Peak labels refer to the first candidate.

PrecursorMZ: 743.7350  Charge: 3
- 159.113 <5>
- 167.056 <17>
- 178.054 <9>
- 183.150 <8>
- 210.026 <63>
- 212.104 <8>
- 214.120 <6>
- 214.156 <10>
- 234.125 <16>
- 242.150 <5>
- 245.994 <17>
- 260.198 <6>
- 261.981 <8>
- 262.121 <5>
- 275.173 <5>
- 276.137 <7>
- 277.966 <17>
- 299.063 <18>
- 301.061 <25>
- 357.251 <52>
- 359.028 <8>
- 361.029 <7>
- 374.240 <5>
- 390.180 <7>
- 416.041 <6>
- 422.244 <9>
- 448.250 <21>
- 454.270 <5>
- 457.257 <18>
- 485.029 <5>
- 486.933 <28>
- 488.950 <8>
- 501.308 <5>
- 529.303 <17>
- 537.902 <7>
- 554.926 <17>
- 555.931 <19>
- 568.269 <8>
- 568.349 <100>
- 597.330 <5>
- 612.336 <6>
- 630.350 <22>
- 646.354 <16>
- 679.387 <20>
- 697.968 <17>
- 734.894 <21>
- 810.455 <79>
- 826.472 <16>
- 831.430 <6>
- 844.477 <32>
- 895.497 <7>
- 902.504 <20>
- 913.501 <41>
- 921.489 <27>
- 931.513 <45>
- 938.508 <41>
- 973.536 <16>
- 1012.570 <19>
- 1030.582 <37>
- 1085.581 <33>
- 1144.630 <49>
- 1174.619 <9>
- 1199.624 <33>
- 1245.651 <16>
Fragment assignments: 212.104 [int. PN] | 214.120 [int. VN] | 234.125 [int. NF-CO] | 260.198 [y2] | 262.121 [int. NF] | 276.137 [int. FQ] | 357.251 [y3] | 390.180 [int. NFQ] | 422.244 [int. PNPI] | 454.270 [y4-NH3] | 457.257 [b9-H2O^2+] | 501.308 [a5] | 529.303 [b5] | 568.349 [y5] | 612.336 [b6-H2O] | 630.350 [b6] | 646.354 [b12^2+] | 679.387 [y6-NH3] | 734.894 [y13-H2O^2+] | 810.455 [y7] | 826.472 [b8-H2O] | 831.430 [b15^2+] | 844.477 [b8] | 913.501 [b9-H2O] | 921.489 [y8-NH3] | 931.513 [b9] | 938.508 [y8] | 1012.570 [b10-H2O] | 1030.582 [b10] | 1085.581 [y9] | 1144.630 [b11] | 1199.624 [y10]
Best match: KGTELTLTSVNFQNQPNPIK [near certain]
Mods: none
Chemical formula: C98H161N27O32
Calculated monoisotopic mass: 2228.1801 Da
Backbone bonds with an ion: 11 of 19
Order not fixed by the main ion series: K1-L5, L7-T8, N14-Q15, P16-N17, I19-K20

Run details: The peptides result from digestion with trypsin. Measured on Q Exactive.